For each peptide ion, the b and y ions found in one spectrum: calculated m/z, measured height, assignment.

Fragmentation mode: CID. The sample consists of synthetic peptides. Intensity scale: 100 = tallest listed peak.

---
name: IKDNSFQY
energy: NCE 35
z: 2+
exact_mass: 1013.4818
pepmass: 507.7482
peakList:
  901.405: 7  # y7
  833.415: 100  # b7
  773.310: 15  # y6
  705.357: 27  # b6
  658.283: 1  # y5
  558.288: 10  # b5
  544.240: 5  # y4
  471.256: 8  # b4
  457.208: 11  # y3
  451.206: 4  # y7 2+
  417.211: 28  # b7 2+
  357.213: 2  # b3
  353.182: 2  # b6 2+
  310.140: 17  # y2
  242.186: 12  # b2
  182.081: 53  # y1

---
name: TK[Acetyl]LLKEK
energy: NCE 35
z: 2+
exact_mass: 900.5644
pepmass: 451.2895
peakList:
  800.524: 4  # y6
  755.466: 51  # b6
  630.419: 100  # y5
  626.424: 9  # b5
  517.334: 30  # y4
  498.329: 16  # b4
  404.250: 20  # y3
  400.766: 27  # y6 2+
  385.245: 46  # b3
  378.237: 1  # b6 2+
  313.715: 1  # b5 2+
  276.155: 14  # y2
  272.160: 51  # b2
  259.171: 3  # y4 2+
  147.113: 19  # y1

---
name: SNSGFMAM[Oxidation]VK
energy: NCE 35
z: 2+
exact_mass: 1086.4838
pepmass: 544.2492
peakList:
  941.386: 21  # b9
  886.416: 100  # y8
  842.317: 7  # b8
  799.384: 64  # y7
  742.363: 36  # y6
  695.282: 4  # b7
  624.245: 11  # b6
  595.294: 75  # y5
  500.733: 7  # y9 2+
  493.204: 18  # b5
  464.254: 46  # y4
  443.712: 11  # y8 2+
  393.217: 21  # y3
  346.136: 4  # b4
  289.114: 14  # b3
  246.181: 7  # y2
  202.082: 39  # b2

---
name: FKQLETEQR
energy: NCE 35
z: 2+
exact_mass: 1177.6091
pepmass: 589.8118
peakList:
  1004.505: 3  # b8
  903.453: 100  # y7
  876.446: 11  # b7
  775.394: 59  # y6
  747.404: 3  # b6
  662.310: 31  # y5
  646.356: 11  # b5
  533.268: 28  # y4
  517.313: 10  # b4
  516.278: 18  # y8 2+
  432.220: 6  # y3
  404.229: 22  # b3
  303.178: 18  # y2
  276.171: 31  # b2
  267.138: 2  # y4 2+
  259.160: 3  # b4 2+

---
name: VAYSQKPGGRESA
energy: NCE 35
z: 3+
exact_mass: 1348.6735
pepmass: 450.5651
peakList:
  673.326: 2  # y7
  630.820: 4  # b12 2+
  625.810: 24  # y12 2+
  590.291: 100  # y11 2+
  508.760: 19  # y10 2+
  465.244: 2  # y9 2+
  444.732: 3  # b9 2+
  387.711: 2  # b7 2+
  337.167: 2  # y7 2+
  334.176: 2  # b3
  288.640: 2  # y6 2+
  171.113: 9  # b2

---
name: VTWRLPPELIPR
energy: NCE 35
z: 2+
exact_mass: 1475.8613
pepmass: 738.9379
peakList:
  1302.757: 4  # b11
  1205.704: 34  # b10
  1092.620: 16  # b9
  979.536: 53  # b8
  934.572: 39  # y8
  850.493: 2  # b7
  821.488: 100  # y7
  753.441: 1  # b6
  724.435: 11  # y6
  689.404: 5  # y11 2+
  656.388: 18  # b5
  638.880: 6  # y10 2+
  627.382: 3  # y5
  603.356: 3  # b10 2+
  546.814: 6  # b9 2+
  545.840: 7  # y9 2+
  543.304: 24  # b4
  498.340: 54  # y4
  490.272: 4  # b8 2+
  467.790: 2  # y8 2+
  411.248: 3  # y7 2+
  385.256: 3  # y3
  377.224: 2  # b6 2+
  272.172: 10  # y2

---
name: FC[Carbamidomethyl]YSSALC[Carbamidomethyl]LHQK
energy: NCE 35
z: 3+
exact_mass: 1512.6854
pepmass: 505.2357
peakList:
  798.429: 2  # y6
  716.271: 3  # b6
  685.345: 11  # y5
  684.297: 27  # b11 2+
  620.268: 2  # b10 2+
  603.800: 100  # y10 2+
  525.314: 3  # y4
  522.269: 13  # y9 2+
  478.753: 3  # y8 2+
  471.170: 2  # b3
  435.237: 1  # y7 2+
  412.230: 3  # y3
  399.718: 2  # y6 2+
  343.176: 2  # y5 2+
  308.106: 13  # b2
  275.171: 2  # y2

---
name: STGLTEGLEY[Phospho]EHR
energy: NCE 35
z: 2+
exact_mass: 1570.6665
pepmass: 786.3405
peakList:
  1397.562: 11  # b12
  1383.594: 2  # y11
  1326.573: 3  # y10
  1260.503: 5  # b11
  1213.489: 45  # y9
  1131.461: 4  # b10
  1112.441: 21  # y8
  983.398: 100  # y7
  926.377: 25  # y6
  888.431: 4  # b9
  813.293: 49  # y5
  759.388: 42  # b8
  742.825: 24  # y12 2+
  699.285: 4  # b12 2+
  692.301: 60  # y11 2+
  684.250: 51  # y4
  663.790: 19  # y10 2+
  646.304: 5  # b7
  607.248: 37  # y9 2+
  589.283: 8  # b6
  556.724: 5  # y8 2+
  492.203: 7  # y7 2+
  463.692: 1  # y6 2+
  460.240: 4  # b5
  441.220: 10  # y3
  359.193: 5  # b4
  312.178: 11  # y2
  246.108: 2  # b3